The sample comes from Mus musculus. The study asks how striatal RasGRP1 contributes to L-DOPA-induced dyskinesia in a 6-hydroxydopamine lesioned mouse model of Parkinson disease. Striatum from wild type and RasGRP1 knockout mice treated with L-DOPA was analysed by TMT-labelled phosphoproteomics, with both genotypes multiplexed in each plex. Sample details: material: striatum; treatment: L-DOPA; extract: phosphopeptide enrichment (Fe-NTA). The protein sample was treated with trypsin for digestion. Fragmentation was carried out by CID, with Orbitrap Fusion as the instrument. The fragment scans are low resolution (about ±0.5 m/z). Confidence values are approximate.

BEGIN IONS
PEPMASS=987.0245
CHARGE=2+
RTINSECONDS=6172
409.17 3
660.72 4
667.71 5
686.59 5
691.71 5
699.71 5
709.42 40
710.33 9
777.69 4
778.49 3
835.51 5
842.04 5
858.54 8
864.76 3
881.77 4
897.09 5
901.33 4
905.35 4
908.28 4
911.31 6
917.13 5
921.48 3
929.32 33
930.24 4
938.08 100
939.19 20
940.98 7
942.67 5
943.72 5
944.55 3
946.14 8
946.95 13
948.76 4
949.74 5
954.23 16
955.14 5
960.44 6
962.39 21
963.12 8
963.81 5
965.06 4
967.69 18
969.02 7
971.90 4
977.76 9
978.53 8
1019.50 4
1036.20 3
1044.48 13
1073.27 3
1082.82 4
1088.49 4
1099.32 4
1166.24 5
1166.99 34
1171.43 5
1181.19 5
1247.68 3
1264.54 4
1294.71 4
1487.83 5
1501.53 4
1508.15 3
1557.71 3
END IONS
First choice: [TMT6plex]-ASQGLATAPAS[Phospho]PPVLQR
Probability: 0.90
Mods: a TMT 6/10/11-plex tag on the N-terminus and phosphorylation on S11; Monoisotopic mass: 1972.0346 Da; Source protein: Apical junction component 1 homolog (Ajm1, A2AJA9); Protein positions: 99-115
Fragment annotation:
709.42	y6+
710.33	y6+ isotope
929.32	b8+
930.24	b8+ isotope
938.08	precursor-H3PO4++
977.76	precursor-H2O++
1044.48	y9+
1247.68	b11-NH3+
1264.54	b11+
1487.83	y15-H3PO4+
1557.71	b14+